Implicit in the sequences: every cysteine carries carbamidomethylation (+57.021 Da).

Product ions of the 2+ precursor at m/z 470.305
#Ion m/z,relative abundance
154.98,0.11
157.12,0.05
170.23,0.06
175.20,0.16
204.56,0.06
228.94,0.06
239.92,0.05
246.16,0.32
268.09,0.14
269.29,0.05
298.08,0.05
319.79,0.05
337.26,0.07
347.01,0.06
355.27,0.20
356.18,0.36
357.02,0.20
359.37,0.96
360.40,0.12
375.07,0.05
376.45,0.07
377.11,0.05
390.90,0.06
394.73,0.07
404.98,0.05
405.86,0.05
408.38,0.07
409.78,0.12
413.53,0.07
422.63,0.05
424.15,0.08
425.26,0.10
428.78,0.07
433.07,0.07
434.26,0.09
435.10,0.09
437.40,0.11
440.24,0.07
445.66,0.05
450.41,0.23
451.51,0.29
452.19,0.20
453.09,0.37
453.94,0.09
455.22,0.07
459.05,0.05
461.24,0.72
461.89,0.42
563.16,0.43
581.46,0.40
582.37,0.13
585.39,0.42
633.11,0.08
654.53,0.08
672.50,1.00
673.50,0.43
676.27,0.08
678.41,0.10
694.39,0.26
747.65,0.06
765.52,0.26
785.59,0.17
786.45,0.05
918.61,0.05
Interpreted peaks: {"y1 +R": 175.20, "y2 +A": 246.16, "y3 +I": 359.37, "y5 +LL": 585.39, "y6 +S": 672.50, "y7 +L": 785.59, "b2 +GP": 154.98, "b3 +L": 268.09, "b4 +S": 355.27, "b6 +LL": 581.46, "b7 +I": 694.39, "b8 +A": 765.52, "y1-H2O": 157.12, "y6-H2O": 654.53, "b4-H2O": 337.26, "b5-H2O": 450.41, "b8-H2O": 747.65, "parent-H2O++": 461.24, "y3 13C": 360.40, "b6 13C": 582.37, "y6 13C": 673.50, "y7 13C": 786.45}
Putative peptide: GPLSLLIAR, confident, 99%
Modifications: none
Calculated mass: 938.5913 Da
Intensity explained: 58%
Bond coverage: 6 of 8
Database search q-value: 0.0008
Source protein: Methyltransferase (Tb10.6k15.3820, Q4FKJ2)
Observed mass: 938.595 Da

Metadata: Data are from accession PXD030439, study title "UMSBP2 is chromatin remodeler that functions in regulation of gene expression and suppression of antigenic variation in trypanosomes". Organism of origin: Trypanosoma brucei. Digestion enzyme: trypsin. Mass spectrometer: LTQ Orbitrap. Fragmentation method: CID. Expect fragment mass errors of up to 0.5 m/z.